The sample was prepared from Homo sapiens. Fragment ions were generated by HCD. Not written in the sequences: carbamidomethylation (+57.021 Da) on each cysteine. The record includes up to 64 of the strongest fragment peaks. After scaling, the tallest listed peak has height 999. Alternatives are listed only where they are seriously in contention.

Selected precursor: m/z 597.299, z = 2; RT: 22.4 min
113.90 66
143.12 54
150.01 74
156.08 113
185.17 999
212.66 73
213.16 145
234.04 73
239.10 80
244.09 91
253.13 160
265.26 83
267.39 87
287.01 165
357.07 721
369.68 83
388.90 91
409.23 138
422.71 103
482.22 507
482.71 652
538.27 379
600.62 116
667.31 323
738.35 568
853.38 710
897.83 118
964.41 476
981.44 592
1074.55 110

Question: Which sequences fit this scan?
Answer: VIQDAEERPH, probability 99%

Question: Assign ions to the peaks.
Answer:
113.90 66 none
143.12 54 none
150.01 74 none
156.08 113 y1
185.17 999 a2
212.66 73 none
213.16 145 b2
234.04 73 none
239.10 80 none
244.09 91 QD internal
253.13 160 y2
265.26 83 none
267.39 87 none
287.01 165 none
357.07 721 none
369.68 83 y6^2
388.90 91 none
409.23 138 y3
422.71 103 none
482.22 507 y8-18^2
482.71 652 y8-17^2
538.27 379 y4
600.62 116 none
667.31 323 y5
738.35 568 y6
853.38 710 y7
897.83 118 none
964.41 476 y8-17
981.44 592 y8
1074.55 110 none

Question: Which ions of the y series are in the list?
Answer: y1, y2, y3, y4, y5, y6, y7 and y8.